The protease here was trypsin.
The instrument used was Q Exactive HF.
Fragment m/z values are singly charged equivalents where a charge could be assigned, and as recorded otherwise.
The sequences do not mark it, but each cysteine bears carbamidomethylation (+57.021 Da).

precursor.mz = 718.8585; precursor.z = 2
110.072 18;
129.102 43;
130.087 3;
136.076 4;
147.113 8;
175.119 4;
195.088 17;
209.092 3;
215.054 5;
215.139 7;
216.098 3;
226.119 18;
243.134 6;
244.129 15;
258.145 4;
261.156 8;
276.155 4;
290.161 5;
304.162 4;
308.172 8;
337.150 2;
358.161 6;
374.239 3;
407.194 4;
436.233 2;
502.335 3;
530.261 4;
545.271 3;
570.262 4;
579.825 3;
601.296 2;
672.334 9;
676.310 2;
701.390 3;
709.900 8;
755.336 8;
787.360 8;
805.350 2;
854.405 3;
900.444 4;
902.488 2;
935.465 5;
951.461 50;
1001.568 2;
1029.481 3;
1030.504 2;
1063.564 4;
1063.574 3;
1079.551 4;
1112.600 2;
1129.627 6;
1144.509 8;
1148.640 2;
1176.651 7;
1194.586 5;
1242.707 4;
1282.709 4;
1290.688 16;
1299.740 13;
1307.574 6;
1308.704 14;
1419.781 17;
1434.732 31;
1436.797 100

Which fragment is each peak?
{"951.46": "y8", "129.10": "y1-H2O", "755.34": "y6", "147.11": "y1", "215.14": "a2", "358.16": "b3", "243.13": "b2", "1194.59": "y10", "570.26": "y4", "1079.55": "y9", "258.15": "y2-H2O", "136.08": "Imm-Y", "407.19": "y3", "276.16": "y2", "130.09": "y1-NH3", "854.41": "y7", "545.27": "int. PVGQY", "676.31": "int. PVGQYM"}

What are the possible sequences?
1. LEDKPVGQYMEK 99%

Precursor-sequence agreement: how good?
Using the theoretical m/z of 718.8581, one obtains an error of +0.5 ppm.

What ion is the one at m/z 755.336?
m/z: 755.336 | Ion: y6 | Description: the last 6 residues (GQYMEK), charge 1+

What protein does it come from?
Uncharacterized protein (LOC100843983, I1HZG4), residues 56 to 67.